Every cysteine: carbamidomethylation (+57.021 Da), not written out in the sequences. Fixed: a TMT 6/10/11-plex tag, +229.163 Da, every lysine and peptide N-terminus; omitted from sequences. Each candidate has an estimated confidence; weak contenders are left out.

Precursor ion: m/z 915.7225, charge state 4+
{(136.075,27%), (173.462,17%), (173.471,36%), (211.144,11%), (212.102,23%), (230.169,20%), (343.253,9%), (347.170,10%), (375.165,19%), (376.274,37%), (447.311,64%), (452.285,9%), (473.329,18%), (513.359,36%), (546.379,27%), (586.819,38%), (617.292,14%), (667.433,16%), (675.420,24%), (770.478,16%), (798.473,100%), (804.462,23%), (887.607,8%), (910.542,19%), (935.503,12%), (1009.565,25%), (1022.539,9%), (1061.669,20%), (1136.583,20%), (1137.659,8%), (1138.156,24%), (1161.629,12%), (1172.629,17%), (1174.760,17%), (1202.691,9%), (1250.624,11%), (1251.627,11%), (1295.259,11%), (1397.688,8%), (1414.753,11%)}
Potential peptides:
1. GLLPGMPNYLEYYPLLQAFNGGSMEEVAK, probability 98%
Modifications: only the fixed ones | Elemental formula: C163[13C]8H261N35[15N]2O47S2 | Precursor mass error: -5.8 ppm | Cleavages seen: 16 of 28 | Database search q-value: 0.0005 | Organism: Chaetomium thermophilum | Precursor neutral mass: 3658.861 Da | Residues whose order the peaks leave open: G1-L3, P4-G5, P7-N8, L10-E11, Y12-A18
Labelled peaks: 136.075: imm Y, 211.144: internal LP, 212.102: internal PN, 230.169: cleaved tag, 347.170: internal QAF, 375.165: internal PNY, 376.274: y1, 447.311: y2, 452.285: internal PLLQ, 513.359: b3, 546.379: y3, 617.292: internal PNYLE, 667.433: b5, 675.420: y4, 770.478: a6, 798.473: b6, 804.462: y5, 935.503: y6, 1009.565: b8, 1022.539: y7, 1136.583: y9, 1172.629: b9, 1250.624: y10, 1251.627: y10 13C, 1397.688: y11, 1414.753: b11

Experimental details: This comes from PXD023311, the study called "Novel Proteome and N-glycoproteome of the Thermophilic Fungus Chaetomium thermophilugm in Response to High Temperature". The biological source of the sample is Thermochaetoides thermophila. Experimental condition: strain: CGMCC 3.17990; material: mycelium; medium: CCM medium; time: 3 days growth; temperature: 30, 50 and 55 °C mixed in one TMT set; fraction: 18. The digestion used trypsin. Precursors were fragmented using HCD; instrument: Q Exactive Plus.